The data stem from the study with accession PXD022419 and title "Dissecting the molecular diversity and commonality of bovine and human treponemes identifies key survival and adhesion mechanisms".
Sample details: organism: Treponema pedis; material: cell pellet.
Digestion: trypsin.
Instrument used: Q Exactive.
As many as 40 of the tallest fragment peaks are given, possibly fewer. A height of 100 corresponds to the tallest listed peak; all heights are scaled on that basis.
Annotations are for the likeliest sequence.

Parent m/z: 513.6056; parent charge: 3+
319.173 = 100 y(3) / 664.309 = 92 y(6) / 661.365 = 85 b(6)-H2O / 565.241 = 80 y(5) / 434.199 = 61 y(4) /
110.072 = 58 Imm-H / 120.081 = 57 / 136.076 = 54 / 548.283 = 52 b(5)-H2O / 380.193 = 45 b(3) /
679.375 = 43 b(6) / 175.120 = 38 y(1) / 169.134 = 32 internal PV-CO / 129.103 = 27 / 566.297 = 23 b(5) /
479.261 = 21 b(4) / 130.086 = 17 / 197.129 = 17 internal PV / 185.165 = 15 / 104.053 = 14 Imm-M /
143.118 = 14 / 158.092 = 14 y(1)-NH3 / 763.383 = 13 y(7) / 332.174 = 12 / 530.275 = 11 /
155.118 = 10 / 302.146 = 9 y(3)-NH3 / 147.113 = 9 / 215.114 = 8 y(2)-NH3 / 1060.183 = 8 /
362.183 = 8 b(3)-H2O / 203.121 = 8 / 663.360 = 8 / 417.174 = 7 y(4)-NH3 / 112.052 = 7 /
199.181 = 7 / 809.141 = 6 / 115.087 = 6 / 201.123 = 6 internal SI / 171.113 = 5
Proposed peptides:
#1 ELHVSIPVVMDSGR, 99%
Modified residues: none
Theoretical neutral mass: 1537.7923 Da
Error: +1.8 ppm
Intensity explained: 75%
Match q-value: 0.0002